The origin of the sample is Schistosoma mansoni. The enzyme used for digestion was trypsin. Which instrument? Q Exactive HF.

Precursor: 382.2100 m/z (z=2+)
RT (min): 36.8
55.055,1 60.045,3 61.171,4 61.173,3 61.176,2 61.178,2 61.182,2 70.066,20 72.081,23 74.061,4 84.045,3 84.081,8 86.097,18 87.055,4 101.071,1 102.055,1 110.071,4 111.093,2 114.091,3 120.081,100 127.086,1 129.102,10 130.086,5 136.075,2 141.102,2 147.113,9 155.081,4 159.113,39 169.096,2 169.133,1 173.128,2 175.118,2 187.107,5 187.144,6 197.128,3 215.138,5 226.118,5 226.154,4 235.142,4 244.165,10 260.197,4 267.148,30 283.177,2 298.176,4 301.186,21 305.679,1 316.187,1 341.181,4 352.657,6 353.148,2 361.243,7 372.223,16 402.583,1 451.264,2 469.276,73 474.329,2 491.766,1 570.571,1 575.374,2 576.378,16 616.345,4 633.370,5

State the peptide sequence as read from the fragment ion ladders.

The precursor is at m/z 382.2100, its charge is 2+, and its neutral mass is 762.405 Da.

The y series goes from the C-terminus, and its starting value is water plus a proton (19.018):
y1 147.113: +128.095 = K
y2 244.165: +97.052 = P
y3 301.186: +57.021 = G
y4 372.223: +71.037 = A
y5 469.276: +97.053 = P
y6 616.345: +147.069 = F
Mass difference, last y ion to MH+: 147.07 = F

The match is FFPAGPK (calculated mass 762.406 Da).

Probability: 0.99
Fragment ions: y1+ (147.113); y2+ (244.165); y3+ (301.186); y4+ (372.223); y5+ (469.276); y5++ (235.142); y6+ (616.345); y1-H2O+ (129.102); y1-NH3+ (130.086); y2-H2O+ (226.154); y3-H2O+ (283.177); a2+ (267.148); internal-GP-CO (127.086); internal-PA-CO (141.102); internal-GP (155.081); internal-PA (169.096); internal-PAG (226.118); immonium P (70.066); immonium K-NH3 (84.081); immonium F (120.081)